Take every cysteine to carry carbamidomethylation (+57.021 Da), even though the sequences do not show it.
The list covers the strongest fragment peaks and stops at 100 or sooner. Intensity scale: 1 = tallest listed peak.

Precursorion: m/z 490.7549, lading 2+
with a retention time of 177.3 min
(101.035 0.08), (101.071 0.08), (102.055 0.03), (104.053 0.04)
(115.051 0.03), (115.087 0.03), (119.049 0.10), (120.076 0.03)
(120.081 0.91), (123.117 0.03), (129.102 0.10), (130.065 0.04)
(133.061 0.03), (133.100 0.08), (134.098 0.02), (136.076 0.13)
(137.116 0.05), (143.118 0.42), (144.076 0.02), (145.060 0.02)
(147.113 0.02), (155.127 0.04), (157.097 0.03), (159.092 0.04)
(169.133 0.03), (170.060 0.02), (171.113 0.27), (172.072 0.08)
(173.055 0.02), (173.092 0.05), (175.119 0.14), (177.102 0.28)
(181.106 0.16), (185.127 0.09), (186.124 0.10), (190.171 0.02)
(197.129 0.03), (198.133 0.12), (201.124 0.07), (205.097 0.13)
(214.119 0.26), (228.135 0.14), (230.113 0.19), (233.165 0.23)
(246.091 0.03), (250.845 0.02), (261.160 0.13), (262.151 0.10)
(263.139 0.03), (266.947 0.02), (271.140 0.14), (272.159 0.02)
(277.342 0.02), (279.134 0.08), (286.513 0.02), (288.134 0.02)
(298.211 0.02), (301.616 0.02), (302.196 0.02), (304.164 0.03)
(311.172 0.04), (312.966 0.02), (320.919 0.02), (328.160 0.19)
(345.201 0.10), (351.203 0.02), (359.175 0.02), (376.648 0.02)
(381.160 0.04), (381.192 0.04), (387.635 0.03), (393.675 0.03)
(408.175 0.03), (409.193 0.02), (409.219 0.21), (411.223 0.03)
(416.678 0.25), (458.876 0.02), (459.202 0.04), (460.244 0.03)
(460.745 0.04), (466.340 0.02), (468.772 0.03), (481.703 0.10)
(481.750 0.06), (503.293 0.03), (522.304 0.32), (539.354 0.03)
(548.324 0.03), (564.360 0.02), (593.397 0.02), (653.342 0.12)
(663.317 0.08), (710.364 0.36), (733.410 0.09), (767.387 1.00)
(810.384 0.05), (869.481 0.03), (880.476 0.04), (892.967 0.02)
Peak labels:
175.119: y1 +R
262.151: y2 +S
409.219: y3 +F
522.304: y4 +L
653.342: y5 +M
710.364: y6 +G
767.387: y7 +G
880.476: y8 +L
101.035: b1 +(carb)-G
214.119: b2 +L
271.140: b3 +G
328.160: b4 +G
459.202: b5 +M
186.124: a2
481.750: precursor-18^2
115.051: int(GG)
143.118: int(LG-28)
171.113: int(LG)
228.135: int(LGG)
233.165: int(LF-28)
246.091: int(GGM)
261.160: int(LF)
359.175: int(LGGM)
104.053: Imm-M
120.081: Imm-F
Top hit: (carb)-GLGGMLFSR (confidence 0.99)
Modifications: carbamylation on the N-terminus | Calculated mass: 979.4909 Da | Intensity explained: 58% | Taxon: Homo sapiens | Residues the ladder does not order: none

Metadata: Sample organism: Homo sapiens. The sample: material: cells; strain: 143B.TK- and its rho0 derivative (mixed); method: SILAC labelling, Q Exactive; silac mix: rho0 cells versus parental 143B.TK- cells. Proteolysis was carried out with trypsin. Spectra were acquired by HCD fragmentation.